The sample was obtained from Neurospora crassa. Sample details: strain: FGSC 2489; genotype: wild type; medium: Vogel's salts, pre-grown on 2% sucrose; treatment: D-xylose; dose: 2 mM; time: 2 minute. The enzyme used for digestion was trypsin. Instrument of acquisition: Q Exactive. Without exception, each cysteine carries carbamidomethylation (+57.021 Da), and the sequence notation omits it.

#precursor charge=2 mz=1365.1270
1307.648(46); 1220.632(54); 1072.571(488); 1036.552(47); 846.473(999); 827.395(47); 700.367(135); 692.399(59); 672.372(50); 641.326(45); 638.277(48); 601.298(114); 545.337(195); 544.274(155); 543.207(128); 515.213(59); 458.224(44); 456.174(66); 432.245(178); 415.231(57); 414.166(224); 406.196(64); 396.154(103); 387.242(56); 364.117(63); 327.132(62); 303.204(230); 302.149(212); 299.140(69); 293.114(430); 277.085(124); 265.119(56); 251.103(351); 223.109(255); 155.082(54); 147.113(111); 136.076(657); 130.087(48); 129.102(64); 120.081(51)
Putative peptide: SYYELGASEM[+15.9949]EFSFPEPGFLEGVK
Probability correct: 90%
Elemental formula: C126H177N25O41S | Matched intensity: 91% | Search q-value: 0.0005 | From protein: Elongation factor 3 (NCU07922, Q7S9Z6) | Location: 649-672 | Protein's organism: Neurospora crassa
Peak annotations: y1 +K 147.113, y3 +GV 303.204, y4 +E 432.245, y5 +L 545.337, y6 +F 692.399, y8 +PG 846.473, y10 +PE 1072.571, b2 +SY 251.103, b3 +Y 414.166, b4 +E 543.207, y1-H2O 129.102, y1-NH3 130.087, b3-H2O 396.154, b5-H2O 638.277, a2 223.109, a4 515.213, int(PG) 155.082, int(YE-CO) 265.119, int(EM[+15.9949]) 277.085, int(YE) 293.114, int(YY-CO) 299.140, int(PGF) 302.149, int(YY) 327.132, int(SEM[+15.9949]) 364.117, int(YEL) 406.196, int(YYE) 456.174, int(PGFLE) 544.274, int(PGFLEG) 601.298, int(PEPGFL) 641.326, imm F 120.081, imm Y 136.076